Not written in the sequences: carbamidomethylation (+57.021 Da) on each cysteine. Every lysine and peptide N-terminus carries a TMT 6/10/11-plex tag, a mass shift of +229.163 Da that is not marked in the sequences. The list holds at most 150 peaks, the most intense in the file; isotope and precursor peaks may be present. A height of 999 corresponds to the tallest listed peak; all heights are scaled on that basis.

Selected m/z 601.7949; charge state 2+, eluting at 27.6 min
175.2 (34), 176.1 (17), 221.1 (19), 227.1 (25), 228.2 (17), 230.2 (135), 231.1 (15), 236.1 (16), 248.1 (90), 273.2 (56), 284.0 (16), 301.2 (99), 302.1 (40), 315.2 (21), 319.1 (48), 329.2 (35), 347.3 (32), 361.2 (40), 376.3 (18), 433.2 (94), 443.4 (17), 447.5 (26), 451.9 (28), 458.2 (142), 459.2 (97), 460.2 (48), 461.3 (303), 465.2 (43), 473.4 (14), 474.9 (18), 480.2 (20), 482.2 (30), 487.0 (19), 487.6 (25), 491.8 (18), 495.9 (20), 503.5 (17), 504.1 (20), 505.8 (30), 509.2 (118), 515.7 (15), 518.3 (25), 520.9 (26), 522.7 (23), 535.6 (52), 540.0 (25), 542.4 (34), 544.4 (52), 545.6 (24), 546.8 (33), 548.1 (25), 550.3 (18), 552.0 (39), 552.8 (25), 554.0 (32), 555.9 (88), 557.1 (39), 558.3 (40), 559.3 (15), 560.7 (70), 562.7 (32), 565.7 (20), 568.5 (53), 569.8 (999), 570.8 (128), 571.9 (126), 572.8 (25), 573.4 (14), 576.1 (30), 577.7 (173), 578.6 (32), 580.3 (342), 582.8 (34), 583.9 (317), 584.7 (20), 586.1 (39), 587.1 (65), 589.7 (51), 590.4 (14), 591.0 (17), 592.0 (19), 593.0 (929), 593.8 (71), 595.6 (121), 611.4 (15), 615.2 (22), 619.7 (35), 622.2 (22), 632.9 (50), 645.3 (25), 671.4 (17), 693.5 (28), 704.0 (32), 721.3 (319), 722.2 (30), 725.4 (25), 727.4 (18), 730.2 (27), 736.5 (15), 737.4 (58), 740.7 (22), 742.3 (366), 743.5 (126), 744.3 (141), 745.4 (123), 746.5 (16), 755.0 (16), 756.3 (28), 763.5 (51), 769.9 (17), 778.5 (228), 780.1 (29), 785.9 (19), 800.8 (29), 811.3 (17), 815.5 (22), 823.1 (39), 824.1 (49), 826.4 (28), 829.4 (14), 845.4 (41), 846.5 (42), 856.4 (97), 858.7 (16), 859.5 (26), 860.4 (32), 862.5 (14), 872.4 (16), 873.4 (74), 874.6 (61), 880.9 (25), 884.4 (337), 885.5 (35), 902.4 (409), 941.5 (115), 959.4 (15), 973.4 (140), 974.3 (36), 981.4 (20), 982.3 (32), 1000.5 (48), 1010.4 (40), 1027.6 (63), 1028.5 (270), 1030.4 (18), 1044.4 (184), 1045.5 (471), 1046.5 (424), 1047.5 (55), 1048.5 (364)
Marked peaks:
175.2,y1+ +R
319.1,y3+ +GS
482.2,y4+ +Y
645.3,y5+ +Y
742.3,y6+ +P
902.4,y7+ +C
301.2,b1+ +A
461.3,b2+ +C
558.3,b3+ +P
721.3,b4+ +Y
884.4,b5+ +Y
941.5,b6+ +G
1028.5,b7+ +S
465.2,y4-NH3+
273.2,a1+
433.2,a2+
856.4,a5+
593.0,precursor-H2O++
559.3,b3+ M+1
722.2,b4+ M+1
743.5,y6+ M+1
885.5,b5+ M+1
Possible identities: {"ACPYYGSR": 0.99}
Molecular formula: C50[13C]4H80N13[15N]O15S; Monoisotopic mass: 1201.5753 Da; Error: -0.0 ppm; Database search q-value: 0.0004; Observed mass: 1201.575 Da; Order not shown by the fragments: none

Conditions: In terms of species, the sample is from Homo sapiens. Experimental condition: fraction: 17. Enzyme used for proteolysis: trypsin. Fragmentation by CID; spectra measured on Orbitrap Fusion Lumos. MS2 resolution: low (0.5 m/z tolerance).